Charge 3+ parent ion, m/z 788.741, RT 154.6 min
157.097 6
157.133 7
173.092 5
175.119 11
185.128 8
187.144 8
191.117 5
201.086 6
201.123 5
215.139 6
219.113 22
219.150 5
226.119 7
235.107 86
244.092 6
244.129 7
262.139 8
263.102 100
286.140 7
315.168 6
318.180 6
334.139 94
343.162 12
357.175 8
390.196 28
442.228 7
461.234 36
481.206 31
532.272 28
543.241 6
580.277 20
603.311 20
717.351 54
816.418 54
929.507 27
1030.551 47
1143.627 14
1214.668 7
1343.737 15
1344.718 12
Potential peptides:
1. DFAFVVDAGVEALTLVNAAAGADK [0.99]
PTMs: none
Formula: C106H166N26O35
Backbone bonds with an ion: 15 of 23
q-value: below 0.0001
Source protein: Phenylalanine--tRNA ligase beta subunit (pheT, Q5LMS3)
Protein positions: 712-735
Protein's organism: Ruegeria pomeroyi
Ion assignments:
157.097 6 int. GV
157.133 7 int. AL-CO
173.092 5 int. EA-CO
175.119 11 unknown
185.128 8 int. AL
187.144 8 int. LT-CO
191.117 5 int. FA-CO
201.086 6 int. EA
201.123 5 unknown
215.139 6 int. LT
219.113 22 int. FA
219.150 5 unknown
226.119 7 unknown
235.107 86 a2
244.092 6 int. DAG
244.129 7 y2-H2O
262.139 8 y2
263.102 100 b2
286.140 7 int. VDA
315.168 6 y3-H2O
318.180 6 int. AFV
334.139 94 b3
343.162 12 int. VDAG
357.175 8 int. AGVE
390.196 28 y4
442.228 7 unknown
461.234 36 y5
481.206 31 b4
532.272 28 y6
543.241 6 unknown
580.277 20 b5
603.311 20 y7
717.351 54 y8
816.418 54 y9
929.507 27 y10
1030.551 47 y11
1143.627 14 y12
1214.668 7 y13
1343.737 15 unknown
1344.718 12 unknown

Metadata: The study's record names Alteromonas macleodii and Ruegeria pomeroyi DSS-3. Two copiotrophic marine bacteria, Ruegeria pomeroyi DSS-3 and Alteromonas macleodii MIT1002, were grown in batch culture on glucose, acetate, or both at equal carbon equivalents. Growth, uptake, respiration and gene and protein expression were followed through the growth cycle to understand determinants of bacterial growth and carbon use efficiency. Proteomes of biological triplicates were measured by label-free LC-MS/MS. Protein digestion was performed with trypsin. MS/MS acquired on Orbitrap Fusion.